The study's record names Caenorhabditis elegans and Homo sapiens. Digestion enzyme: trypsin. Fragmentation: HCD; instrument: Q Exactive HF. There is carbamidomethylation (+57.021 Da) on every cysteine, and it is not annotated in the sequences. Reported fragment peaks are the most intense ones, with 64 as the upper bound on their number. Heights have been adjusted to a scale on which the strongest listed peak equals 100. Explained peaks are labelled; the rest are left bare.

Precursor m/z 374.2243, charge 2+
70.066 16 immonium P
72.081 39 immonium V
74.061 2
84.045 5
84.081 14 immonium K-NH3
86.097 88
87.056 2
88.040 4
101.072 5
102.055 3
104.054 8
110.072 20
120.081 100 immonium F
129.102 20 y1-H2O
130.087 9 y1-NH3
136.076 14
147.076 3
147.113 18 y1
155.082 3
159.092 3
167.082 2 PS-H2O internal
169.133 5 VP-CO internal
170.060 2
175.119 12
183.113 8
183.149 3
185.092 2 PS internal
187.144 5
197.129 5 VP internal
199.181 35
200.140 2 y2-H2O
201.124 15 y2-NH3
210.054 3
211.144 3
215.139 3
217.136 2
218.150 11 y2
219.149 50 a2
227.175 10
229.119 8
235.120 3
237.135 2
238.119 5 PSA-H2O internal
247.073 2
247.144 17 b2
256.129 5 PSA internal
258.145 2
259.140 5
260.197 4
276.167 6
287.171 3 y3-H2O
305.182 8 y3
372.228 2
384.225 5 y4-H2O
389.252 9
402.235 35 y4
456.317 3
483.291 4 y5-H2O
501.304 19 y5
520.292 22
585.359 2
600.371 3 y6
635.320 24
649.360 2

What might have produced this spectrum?
FVVPSAK - very strong

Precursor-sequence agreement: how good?
Since the calculated m/z is 374.2236, the error works out to +1.8 ppm.

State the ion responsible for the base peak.
The peak at m/z 120.081 comes from immonium F, that is, the immonium ion of phenylalanine.